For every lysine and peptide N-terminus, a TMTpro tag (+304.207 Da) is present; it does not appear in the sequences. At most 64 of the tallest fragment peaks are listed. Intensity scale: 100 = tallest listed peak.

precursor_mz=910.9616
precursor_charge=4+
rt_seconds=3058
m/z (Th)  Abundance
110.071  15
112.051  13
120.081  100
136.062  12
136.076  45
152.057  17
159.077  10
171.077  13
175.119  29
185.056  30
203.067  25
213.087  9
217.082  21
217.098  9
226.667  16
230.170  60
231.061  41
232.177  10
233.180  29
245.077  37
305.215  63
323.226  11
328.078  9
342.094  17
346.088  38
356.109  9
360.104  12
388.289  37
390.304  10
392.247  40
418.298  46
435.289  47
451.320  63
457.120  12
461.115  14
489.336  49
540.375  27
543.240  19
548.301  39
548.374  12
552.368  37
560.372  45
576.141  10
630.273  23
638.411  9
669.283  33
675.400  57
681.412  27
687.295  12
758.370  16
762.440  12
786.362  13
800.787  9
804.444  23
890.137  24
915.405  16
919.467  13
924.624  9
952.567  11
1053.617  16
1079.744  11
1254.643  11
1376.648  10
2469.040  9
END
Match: SC[Trioxidation]SGVEFSTSGSSNTDTGKVTGTLETK
Posterior probability: 0.40
Runners-up: -
Labelled peaks: 451.320 [y1 +K], 552.368 [y2 +T], 681.412 [y3 +E], 952.567 [y6 +GTL], 1053.617 [y7 +T], 392.247 [b1 +S], 543.240 [b2 +C[Trioxidation]], 630.273 [b3 +S], 687.295 [b4 +G], 786.362 [b5 +V], 915.405 [b6 +E], 669.283 [b4-H2O], 758.370 [a5], 120.081 [immonium F], 305.215 [tag ion]

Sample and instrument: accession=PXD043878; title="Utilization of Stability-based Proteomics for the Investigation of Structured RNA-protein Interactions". The specimen is from Homo sapiens. Conditions of this sample: strain: LNCaP; material: nuclear lysate. The protease used was trypsin. The peptide ions were fragmented by HCD; the mass spectrometer was Orbitrap Exploris 480.